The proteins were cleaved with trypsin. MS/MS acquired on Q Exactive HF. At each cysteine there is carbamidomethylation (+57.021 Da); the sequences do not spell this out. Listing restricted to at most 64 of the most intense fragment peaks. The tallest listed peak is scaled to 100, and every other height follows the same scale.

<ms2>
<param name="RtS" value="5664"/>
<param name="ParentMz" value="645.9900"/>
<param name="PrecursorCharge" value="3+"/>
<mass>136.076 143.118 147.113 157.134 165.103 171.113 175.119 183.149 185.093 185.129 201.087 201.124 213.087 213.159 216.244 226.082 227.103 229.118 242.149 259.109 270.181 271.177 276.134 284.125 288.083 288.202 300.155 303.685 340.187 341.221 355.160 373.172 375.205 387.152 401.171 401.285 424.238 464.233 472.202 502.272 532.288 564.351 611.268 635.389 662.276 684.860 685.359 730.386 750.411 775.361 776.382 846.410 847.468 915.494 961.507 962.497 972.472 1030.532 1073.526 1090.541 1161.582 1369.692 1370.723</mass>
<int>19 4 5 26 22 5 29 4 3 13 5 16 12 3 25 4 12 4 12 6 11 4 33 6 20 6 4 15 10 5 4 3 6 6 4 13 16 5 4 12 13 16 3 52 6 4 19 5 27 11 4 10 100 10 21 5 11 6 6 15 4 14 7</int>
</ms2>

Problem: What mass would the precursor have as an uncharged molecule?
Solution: Subtract 1.00728 from the m/z and multiply the result by 3: 1934.948 Da.

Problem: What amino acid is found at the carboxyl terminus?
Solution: Arginine, i.e. R.

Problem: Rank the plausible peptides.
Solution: FQVDGDLAENPDAYIIR (probable)

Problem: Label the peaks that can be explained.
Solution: y(1) (175.12), y(2) (288.20), y(3) (401.29), y(4) (564.35), y(5) (635.39), y(6) (750.41), y(7) (847.47), y(7)++ (424.24), y(8) (961.51), y(9) (1090.54), y(10) (1161.58), b(2) (276.13), b(3) (375.21), b(6) (662.28), b(7) (775.36), b(8) (846.41), y(2)-NH3 (271.18), y(9)-NH3 (1073.53), b(2)-NH3 (259.11), internal LA-CO (157.13), internal PD-CO (185.09), internal LA (185.13), internal AE (201.09), internal DL-CO (201.12), internal PD (213.09), internal DL (229.12), internal PDA (284.13), internal DGD (288.08), internal DLA (300.16), internal VDGD (387.15), imm. Y (136.08)